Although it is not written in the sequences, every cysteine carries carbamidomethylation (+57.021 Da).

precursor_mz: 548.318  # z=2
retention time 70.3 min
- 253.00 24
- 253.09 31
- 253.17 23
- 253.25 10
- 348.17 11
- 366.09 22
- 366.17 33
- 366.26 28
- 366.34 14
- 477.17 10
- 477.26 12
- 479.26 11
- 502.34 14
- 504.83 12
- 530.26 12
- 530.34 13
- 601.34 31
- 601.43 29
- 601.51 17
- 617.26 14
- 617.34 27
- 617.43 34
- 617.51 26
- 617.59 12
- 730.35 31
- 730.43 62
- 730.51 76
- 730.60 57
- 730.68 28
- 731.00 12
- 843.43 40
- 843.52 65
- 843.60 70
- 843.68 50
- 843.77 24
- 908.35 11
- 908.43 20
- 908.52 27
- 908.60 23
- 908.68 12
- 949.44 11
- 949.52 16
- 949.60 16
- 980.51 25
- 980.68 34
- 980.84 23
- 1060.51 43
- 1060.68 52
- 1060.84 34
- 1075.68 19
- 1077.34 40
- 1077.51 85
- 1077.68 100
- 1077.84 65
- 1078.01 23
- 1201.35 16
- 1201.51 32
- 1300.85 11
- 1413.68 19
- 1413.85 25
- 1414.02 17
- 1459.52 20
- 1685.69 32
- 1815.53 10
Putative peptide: DHLIDTILR
Confidence: 65%
Precursor neutral mass: 1094.621 Da
Peak labels: 730.51 y(6)+ | 843.60 y(7)+ | 617.43 y(5)+ | 980.68 y(8)+ | 366.17 b(3)+ | 253.09 b(2)+ | 502.34 y(4)+ | 348.17 b(3)-H2O+ | 479.26 b(4)+

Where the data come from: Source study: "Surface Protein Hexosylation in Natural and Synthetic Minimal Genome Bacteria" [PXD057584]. Organisms in this study: Mycoplasmoides genitalium G37 and Mycoplasma mycoides subsp. capri str. GM12. Experimental condition: strain: JCVI-Syn3A; material: membrane-enriched cell fraction; genotype: synthetic minimal genome; medium: SP4 medium with 3 mg/mL maltose; time: stationary phase; extract: trypsin/Lys-C digest, C18 cleanup. Enzyme used for proteolysis: trypsin. Data acquired on LTQ Orbitrap Velos Pro. Fragment tolerance: 0.5 m/z.